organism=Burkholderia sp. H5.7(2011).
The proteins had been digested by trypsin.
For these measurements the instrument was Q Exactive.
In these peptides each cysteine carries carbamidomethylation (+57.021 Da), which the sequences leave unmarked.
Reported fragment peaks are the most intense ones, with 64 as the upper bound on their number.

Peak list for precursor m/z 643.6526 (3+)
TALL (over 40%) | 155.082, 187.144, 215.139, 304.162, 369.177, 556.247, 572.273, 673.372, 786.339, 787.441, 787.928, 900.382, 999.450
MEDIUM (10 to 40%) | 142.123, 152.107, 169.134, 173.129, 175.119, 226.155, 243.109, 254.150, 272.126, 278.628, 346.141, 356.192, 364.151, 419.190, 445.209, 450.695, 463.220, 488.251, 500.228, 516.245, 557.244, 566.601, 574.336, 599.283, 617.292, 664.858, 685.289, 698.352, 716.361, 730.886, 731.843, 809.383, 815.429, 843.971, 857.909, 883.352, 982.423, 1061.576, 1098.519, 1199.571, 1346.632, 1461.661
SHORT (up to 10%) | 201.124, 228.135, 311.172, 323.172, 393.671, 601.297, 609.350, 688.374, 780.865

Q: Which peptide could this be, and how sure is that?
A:
1) LTPGVDFTVVNTEHDER [high]

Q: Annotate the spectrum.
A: int(PG) (155.082) | int(TV-CO) (173.129) | y1 (175.119) | a2 (187.144) | int(TV) (201.124) | b2 (215.139) | int(PGV) (254.150) | int(GVD) (272.126) | y4(2+) (278.628) | y2 (304.162) | int(DFT-H2O) (346.141) | int(DFT) (364.151) | int(PGVD) (369.177) | y6(2+) (393.671) | y3 (419.190) | y7(2+) (450.695) | int(VDFT) (463.220) | y8(2+) (500.228) | int(PGVDF) (516.245) | y4 (556.247) | y15(3+) (572.273) | int(PGVDFT) (617.292) | y5 (685.289) | y13(2+) (780.865) | y6 (786.339) | y14(2+) (809.383) | y15(2+) (857.909) | y7-NH3 (883.352) | y7 (900.382) | y8-NH3 (982.423) | y8 (999.450) | y9 (1098.519) | y10 (1199.571) | y11 (1346.632) | y12 (1461.661)